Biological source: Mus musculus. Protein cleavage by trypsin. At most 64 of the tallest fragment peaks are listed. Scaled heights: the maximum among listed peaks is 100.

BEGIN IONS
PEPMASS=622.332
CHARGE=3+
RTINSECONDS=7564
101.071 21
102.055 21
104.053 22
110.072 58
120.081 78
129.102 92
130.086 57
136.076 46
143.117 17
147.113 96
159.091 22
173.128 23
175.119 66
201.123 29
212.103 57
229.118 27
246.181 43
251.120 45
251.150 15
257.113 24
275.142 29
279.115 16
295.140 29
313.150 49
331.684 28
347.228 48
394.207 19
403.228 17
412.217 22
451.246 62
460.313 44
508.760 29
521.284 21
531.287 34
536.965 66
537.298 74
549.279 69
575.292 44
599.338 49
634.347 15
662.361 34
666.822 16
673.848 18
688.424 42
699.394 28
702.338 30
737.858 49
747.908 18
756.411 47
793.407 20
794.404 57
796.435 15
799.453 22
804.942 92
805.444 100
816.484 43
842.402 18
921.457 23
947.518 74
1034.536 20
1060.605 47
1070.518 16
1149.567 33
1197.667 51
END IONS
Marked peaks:
y1 +K 147.11
y2 +V 246.18
y3 +T 347.23
y4 +I 460.31
y6 +LD 688.42
y7 +Q 816.48
y8 +M 947.52
y9 +L 1060.61
y10 +H 1197.67
y10++ 599.34
y12++ +TV 699.39
y13++ +N 756.41
y14++ +P 804.94
y14+++ 536.97
b2 +[+27.9949]-EV 257.11
y1-H2O 129.10
y1-NH3 130.09
y7-NH3 799.45
y13-NH3++ 747.91
y14-NH3++ 796.44
a2 229.12
PNT-H2O internal 295.14
PNT internal 313.15
VPNT internal 412.22
PNTVH internal 549.28
PNTVHL internal 662.36
immonium Q 101.07
immonium E 102.06
immonium M 104.05
immonium H 110.07
y14+++ iso1 537.30
y14++ iso1 805.44
Peptide candidates:
1) [+27.9949]-EVPNTVHLMQLDITVK [85%]
2) none of these [15%]
Mods: formylation on the N-terminus | Elemental formula: C82H137N21O26S | Theoretical neutral mass: 1863.9764 Da | Share of listed intensity explained: 60% | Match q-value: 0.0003 | Source protein: NADH dehydrogenase [ubiquinone] 1 alpha subcomplex subunit 6 (Ndufa6, Q9CQZ5) | Protein positions: 45-60 | Neutral mass: 1863.974 Da